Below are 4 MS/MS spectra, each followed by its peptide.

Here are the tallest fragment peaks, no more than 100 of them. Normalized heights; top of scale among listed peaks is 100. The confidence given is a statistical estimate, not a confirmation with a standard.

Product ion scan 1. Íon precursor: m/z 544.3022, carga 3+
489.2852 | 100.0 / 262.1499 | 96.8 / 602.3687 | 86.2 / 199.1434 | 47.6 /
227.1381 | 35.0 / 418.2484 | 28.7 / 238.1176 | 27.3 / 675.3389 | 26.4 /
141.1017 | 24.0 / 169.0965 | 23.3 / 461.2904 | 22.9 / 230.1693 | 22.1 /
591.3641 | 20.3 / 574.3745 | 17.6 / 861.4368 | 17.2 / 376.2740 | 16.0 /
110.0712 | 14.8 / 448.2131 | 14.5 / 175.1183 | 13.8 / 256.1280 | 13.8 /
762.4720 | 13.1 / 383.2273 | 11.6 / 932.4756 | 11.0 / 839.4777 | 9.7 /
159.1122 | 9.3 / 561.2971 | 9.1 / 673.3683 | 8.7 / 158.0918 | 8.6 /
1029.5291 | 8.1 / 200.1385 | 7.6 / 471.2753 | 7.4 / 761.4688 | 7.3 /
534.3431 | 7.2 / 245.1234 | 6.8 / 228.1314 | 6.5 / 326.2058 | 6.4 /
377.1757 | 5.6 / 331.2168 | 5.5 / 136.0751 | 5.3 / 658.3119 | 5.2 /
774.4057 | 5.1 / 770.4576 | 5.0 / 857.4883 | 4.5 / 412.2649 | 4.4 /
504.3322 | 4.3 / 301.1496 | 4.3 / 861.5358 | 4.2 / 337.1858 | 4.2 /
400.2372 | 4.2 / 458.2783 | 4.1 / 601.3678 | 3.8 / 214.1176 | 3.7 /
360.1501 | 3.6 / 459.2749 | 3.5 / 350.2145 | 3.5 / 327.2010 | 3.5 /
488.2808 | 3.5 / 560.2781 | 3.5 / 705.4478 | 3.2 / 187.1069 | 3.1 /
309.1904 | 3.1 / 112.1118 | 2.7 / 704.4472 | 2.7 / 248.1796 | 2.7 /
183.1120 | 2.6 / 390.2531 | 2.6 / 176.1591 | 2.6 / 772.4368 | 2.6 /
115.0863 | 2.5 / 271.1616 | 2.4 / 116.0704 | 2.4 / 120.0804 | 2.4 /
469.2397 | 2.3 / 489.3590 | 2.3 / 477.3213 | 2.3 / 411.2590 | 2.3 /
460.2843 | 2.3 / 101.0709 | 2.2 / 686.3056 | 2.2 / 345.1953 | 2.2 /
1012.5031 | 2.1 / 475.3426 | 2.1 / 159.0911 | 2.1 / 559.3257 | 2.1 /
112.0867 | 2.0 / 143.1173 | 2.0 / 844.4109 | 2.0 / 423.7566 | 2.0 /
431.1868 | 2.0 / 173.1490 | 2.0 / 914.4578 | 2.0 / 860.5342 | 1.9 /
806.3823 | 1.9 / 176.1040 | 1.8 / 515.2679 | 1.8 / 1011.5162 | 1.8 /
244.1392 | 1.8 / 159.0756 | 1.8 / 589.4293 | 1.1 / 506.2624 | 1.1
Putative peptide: [+229.1629]-TSAIPASVNLADSR
Confidence in the match: 99%
Also possible: -
Modified residues: a TMT 6/10/11-plex tag on the N-terminus
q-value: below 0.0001
Residues the ladder does not order: none
Peak identities:
y1: 175.1183
y2: 262.1499
y3: 377.1757
y4: 448.2131
y5: 561.2971
y6: 675.3389
y7: 774.4057
y8: 861.4368
y9: 932.4756
y10: 1029.5291
y10²⁺: 515.2679
b1: 331.2168
b2: 418.2484
b3: 489.2852
b4: 602.3687
b6: 770.4576
b7: 857.4883
y1-NH3: 158.0918
y2-H2O: 244.1392
y2-NH3: 245.1234
y3-NH3: 360.1501
y4-NH3: 431.1868
y6-NH3: 658.3119
y8-NH3: 844.4109
y9-H2O: 914.4578
y10-H2O: 1011.5162
y10-NH3: 1012.5031
y10-H2O²⁺: 506.2624
b2-H2O: 400.2372
b3-H2O: 471.2753
b7-H2O: 839.4777
a2: 390.2531
a3: 461.2904
a4: 574.3745
PA-CO internal: 141.1017
SA internal: 159.0756
SV-CO internal: 159.1122
PA internal: 169.0965
SV internal: 187.1069
NL-CO internal: 200.1385
VN internal: 214.1176
NL internal: 228.1314
PAS-H2O internal: 238.1176
PAS internal: 256.1280
SVN internal: 301.1496
VNL internal: 327.2010
PASVN internal: 469.2397
R-NH3 immonium: 112.0867
whole tag: 230.1693

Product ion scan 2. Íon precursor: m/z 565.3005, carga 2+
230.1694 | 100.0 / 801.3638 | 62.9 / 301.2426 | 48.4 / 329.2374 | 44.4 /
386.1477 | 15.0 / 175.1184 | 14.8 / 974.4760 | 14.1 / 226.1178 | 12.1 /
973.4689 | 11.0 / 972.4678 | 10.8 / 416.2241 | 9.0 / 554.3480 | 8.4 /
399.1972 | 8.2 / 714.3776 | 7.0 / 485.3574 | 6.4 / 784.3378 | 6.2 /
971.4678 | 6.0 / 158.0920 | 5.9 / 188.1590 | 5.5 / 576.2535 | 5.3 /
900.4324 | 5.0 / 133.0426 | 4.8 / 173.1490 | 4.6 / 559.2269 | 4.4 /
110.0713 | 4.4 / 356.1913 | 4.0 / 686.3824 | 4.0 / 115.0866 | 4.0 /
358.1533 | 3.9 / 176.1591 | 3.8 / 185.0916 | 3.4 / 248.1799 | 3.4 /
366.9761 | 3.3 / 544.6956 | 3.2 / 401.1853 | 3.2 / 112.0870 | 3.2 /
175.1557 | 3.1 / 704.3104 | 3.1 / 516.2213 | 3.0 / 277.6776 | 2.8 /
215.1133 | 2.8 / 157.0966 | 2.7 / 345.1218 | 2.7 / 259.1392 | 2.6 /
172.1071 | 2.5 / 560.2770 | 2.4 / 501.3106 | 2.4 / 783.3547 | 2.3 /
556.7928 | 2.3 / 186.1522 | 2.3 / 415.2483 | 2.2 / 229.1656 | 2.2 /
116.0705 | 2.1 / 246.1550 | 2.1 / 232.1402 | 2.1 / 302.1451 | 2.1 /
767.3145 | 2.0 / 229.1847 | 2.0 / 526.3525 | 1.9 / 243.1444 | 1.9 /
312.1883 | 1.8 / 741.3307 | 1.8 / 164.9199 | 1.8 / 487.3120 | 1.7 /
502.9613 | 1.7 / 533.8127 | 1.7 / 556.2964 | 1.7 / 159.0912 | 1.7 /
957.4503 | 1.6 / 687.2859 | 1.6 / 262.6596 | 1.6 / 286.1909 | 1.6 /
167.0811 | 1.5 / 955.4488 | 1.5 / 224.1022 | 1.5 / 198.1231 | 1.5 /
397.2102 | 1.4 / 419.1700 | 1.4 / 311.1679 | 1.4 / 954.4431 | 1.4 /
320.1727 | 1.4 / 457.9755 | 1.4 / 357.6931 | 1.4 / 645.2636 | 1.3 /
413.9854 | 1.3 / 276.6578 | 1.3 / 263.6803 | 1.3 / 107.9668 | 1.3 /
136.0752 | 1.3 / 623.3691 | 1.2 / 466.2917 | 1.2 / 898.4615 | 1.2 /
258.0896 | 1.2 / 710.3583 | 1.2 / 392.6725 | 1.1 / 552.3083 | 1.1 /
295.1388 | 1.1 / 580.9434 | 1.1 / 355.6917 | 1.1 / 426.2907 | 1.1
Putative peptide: [+229.1629]-VPQC[+57.0215]PSGR
Confidence in the match: 99%
Also possible: -
Modified residues: a TMT 6/10/11-plex tag on the N-terminus and carbamidomethylation on C4
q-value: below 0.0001
Residues the ladder does not order: P5-S6
Peak identities:
y1: 175.1184
y2: 232.1402
y4: 416.2241
y5: 576.2535
y6: 704.3104
y7: 801.3638
y7²⁺: 401.1853
b1: 329.2374
b2: 426.2907
b3: 554.3480
b4: 714.3776
b6: 898.4615
y1-NH3: 158.0920
y2-NH3: 215.1133
y3-NH3: 302.1451
y4-NH3: 399.1972
y5-NH3: 559.2269
y6-NH3: 687.2859
y7-H2O: 783.3547
y7-NH3: 784.3378
y7-NH3²⁺: 392.6725
a1: 301.2426
a3: 526.3525
a4: 686.3824
p-H2O²⁺: 556.2964
p-NH3²⁺: 556.7928
PS-CO internal: 157.0966
PS-H2O internal: 167.0811
PS internal: 185.0916
PQ-CO internal: 198.1231
PQ internal: 226.1178
C[+57.0215]P internal: 258.0896
C[+57.0215]PS internal: 345.1218
PQC[+57.0215] internal: 386.1477
R-NH3 immonium: 112.0870
C(cam) immonium: 133.0426
whole tag: 230.1694

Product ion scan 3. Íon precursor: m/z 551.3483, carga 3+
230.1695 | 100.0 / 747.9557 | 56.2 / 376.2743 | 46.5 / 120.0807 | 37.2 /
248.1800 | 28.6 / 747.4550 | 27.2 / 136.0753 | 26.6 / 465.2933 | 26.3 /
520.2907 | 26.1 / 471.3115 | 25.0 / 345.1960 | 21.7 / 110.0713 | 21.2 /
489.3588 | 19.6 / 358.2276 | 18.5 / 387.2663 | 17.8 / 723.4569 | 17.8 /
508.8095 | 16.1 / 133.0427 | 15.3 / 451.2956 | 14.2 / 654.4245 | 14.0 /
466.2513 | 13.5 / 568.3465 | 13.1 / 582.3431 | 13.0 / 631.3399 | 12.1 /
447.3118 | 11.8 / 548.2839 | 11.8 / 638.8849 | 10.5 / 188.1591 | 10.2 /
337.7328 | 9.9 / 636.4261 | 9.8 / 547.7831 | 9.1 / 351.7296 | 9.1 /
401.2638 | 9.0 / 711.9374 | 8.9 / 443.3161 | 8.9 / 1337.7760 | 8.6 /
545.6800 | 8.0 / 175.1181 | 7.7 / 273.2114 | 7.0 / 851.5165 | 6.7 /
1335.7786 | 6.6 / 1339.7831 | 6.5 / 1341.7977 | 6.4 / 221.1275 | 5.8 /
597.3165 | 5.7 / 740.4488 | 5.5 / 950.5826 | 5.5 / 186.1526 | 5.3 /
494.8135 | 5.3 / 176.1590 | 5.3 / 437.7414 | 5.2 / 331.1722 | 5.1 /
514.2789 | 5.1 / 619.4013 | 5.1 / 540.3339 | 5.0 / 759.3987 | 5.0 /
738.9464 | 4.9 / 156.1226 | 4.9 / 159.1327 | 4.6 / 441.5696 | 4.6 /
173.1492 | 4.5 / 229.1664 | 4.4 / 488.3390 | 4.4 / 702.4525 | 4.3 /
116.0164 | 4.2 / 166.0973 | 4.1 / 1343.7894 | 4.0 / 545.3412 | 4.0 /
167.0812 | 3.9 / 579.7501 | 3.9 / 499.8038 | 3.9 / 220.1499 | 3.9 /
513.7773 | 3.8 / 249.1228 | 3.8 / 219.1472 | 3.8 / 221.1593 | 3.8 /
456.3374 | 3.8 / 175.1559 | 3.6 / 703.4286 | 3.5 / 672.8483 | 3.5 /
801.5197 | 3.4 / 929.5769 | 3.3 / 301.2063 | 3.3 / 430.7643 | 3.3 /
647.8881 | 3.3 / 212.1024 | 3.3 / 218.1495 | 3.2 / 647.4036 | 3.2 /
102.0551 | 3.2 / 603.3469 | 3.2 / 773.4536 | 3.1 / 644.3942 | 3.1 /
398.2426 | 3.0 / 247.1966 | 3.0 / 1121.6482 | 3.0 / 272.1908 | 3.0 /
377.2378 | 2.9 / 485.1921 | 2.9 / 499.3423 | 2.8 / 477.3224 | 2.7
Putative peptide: [+229.1629]-DK[+229.1629]VQSFLK[+229.1629]
Confidence in the match: 99%
Also possible: -
Modified residues: a TMT 6/10/11-plex tag on the N-terminus, a TMT 6/10/11-plex tag on K2 and a TMT 6/10/11-plex tag on K8
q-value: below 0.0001
Residues the ladder does not order: none
Peak identities:
y1: 376.2743
y2: 489.3588
y3: 636.4261
y4: 723.4569
y5: 851.5165
y6: 950.5826
y7²⁺: 654.4245
b1: 345.1960
b2: 702.4525
b2²⁺: 351.7296
b3: 801.5197
b3²⁺: 401.2638
b4: 929.5769
b4²⁺: 465.2933
b5²⁺: 508.8095
b6²⁺: 582.3431
b7²⁺: 638.8849
y3-NH3: 619.4013
b5-H2O²⁺: 499.8038
p-H2O³⁺: 545.3412
F immonium: 120.0807
whole tag: 230.1695

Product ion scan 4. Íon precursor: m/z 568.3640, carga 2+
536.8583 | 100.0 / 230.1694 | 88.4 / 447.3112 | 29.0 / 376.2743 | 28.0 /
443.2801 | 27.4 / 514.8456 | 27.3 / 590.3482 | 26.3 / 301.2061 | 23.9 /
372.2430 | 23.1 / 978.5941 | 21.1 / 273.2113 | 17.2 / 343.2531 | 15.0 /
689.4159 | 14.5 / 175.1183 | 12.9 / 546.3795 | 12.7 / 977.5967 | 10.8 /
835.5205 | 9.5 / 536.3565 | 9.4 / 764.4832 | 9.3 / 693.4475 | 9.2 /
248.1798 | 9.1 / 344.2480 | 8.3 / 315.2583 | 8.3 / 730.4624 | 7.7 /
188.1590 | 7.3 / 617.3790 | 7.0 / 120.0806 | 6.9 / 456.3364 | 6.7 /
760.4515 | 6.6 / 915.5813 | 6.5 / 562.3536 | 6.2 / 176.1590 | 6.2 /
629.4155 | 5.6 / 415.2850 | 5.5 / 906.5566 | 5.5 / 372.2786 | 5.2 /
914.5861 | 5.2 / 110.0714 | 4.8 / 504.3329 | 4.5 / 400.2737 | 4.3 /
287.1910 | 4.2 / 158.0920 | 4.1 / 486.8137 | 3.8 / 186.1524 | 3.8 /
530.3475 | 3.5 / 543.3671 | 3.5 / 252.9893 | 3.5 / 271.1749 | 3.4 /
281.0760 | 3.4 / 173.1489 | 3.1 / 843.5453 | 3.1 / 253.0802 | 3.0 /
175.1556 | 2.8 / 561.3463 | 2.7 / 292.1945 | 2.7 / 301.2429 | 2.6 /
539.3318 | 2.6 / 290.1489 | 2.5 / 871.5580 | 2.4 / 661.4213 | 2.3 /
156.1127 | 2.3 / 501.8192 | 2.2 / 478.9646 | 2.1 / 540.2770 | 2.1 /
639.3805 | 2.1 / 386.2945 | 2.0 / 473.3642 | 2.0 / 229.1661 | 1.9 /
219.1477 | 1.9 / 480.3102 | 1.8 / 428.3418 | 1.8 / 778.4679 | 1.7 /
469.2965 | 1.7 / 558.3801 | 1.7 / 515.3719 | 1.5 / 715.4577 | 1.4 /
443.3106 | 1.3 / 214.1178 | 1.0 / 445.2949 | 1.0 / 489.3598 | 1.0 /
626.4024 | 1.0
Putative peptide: [+229.1629]-AAAFVAK[+229.1629]
Confidence in the match: 99%
Also possible: -
Modified residues: a TMT 6/10/11-plex tag on the N-terminus and a TMT 6/10/11-plex tag on K7
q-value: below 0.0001
Residues the ladder does not order: none
Peak identities:
y1: 376.2743
y2: 447.3112
y3: 546.3795
y4: 693.4475
y5: 764.4832
y6: 835.5205
b1: 301.2061
b2: 372.2430
b3: 443.2801
b4: 590.3482
b5: 689.4159
b6: 760.4515
a1: 273.2113
a2: 344.2480
a3: 415.2850
a4: 562.3536
a5: 661.4213
AAF internal: 290.1489
F immonium: 120.0806
whole tag: 230.1694

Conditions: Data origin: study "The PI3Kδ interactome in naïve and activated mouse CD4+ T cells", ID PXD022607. Sample organism: Mus musculus. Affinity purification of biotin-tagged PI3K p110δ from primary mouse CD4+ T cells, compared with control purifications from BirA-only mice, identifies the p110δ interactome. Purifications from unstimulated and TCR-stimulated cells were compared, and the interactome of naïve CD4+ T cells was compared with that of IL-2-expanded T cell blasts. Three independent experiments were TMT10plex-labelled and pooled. Experimental condition: material: CD4+ T cell blasts; extract: streptavidin affinity purification; mixed: p110δ-AviTag vs control pull-down, unstimulated vs TCR-stimulated. Proteins were digested with trypsin. Instrument and fragmentation method: Q Exactive Plus, HCD.